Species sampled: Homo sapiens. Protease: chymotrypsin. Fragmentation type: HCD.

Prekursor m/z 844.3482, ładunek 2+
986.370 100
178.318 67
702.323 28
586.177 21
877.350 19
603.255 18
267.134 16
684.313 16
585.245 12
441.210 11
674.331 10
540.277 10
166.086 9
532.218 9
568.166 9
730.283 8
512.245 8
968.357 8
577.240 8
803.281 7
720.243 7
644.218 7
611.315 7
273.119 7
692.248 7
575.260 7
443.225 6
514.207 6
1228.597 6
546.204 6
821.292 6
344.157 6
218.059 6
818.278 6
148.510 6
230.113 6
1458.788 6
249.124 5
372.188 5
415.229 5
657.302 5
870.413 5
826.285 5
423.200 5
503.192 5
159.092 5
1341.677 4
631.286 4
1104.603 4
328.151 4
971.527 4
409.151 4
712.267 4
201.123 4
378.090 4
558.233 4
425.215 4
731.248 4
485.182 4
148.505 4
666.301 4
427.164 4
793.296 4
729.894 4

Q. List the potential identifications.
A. VASGGAC(+57.02)VPASSC(+57.02)GC(+57.02)TF (99%)

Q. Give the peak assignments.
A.
mz,ion
166.086,y1
267.134,y2
427.164,y3
644.218,y5
731.248,y6
818.278,y7
986.370,y9
372.188,b5
443.225,b6
603.255,b7
702.323,b8
870.413,b10
249.124,y2-H2O
409.151,y3-H2O
968.357,y9-H2O
425.215,b6-H2O
585.245,b7-H2O
684.313,b8-H2O
415.229,a6
575.260,a7
674.331,a8
218.059,internal C(+57.02)G
273.119,internal ASGG
378.090,internal C(+57.02)GC(+57.02)
503.192,internal PASSC(+57.02)

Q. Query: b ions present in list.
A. b5, b6, b7, b8 and b10.

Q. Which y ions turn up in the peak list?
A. y1, y2, y3, y5, y6, y7 and y9.

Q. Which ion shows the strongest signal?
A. m/z 986.370 is y9: the last 9 residues (PASSCGCTF), charge 1+.

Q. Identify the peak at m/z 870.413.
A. The peak at m/z 870.413 is the ion b10, which here means the first 10 residues (VASGGACVPA), charge 1+.